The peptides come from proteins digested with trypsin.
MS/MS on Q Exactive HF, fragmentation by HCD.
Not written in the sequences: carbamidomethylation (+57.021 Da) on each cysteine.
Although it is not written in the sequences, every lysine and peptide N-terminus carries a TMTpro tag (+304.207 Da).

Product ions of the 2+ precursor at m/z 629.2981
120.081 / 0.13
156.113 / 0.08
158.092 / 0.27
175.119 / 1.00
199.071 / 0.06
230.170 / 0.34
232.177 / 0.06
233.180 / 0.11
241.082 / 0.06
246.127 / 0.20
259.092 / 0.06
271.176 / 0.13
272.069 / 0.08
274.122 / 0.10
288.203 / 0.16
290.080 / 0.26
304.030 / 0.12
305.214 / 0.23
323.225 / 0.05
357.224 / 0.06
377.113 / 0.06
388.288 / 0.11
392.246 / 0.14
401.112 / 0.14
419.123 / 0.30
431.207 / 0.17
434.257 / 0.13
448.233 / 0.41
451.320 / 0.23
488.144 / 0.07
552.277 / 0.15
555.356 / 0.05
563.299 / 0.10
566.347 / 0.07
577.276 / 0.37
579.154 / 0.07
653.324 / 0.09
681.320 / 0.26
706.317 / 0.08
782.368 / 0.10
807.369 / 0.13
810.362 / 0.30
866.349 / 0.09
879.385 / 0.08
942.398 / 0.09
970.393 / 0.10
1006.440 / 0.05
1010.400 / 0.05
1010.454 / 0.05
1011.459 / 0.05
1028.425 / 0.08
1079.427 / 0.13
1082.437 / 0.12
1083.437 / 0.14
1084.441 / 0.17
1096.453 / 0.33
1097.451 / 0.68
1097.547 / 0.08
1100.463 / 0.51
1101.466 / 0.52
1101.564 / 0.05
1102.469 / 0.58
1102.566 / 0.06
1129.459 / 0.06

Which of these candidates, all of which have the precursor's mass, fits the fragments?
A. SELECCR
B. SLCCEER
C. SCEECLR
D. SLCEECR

Option C. A count of matched b and y ions gives 3 for A, 3 for B, 11 for C and 3 for D.

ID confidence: 99%
Identified fragments: y(1) at 175.12 | y(3) at 448.23 | y(4) at 577.28 | b(4) at 810.36 | internal CEE at 419.12 | y(1)-NH3 at 158.09 | b(3) at 681.32 | whole tag at 305.21 | y(3)-NH3 at 431.21 | y(2) at 288.20 | b(2) at 552.28 | b(1) at 392.25 | internal CEE-H2O at 401.11 | y(2)-NH3 at 271.18 | b(5) at 970.39 | a(4) at 782.37 | a(5) at 942.40 | a(3) at 653.32 | y(6) at 866.35 | y(5) at 706.32 | internal CEEC at 579.15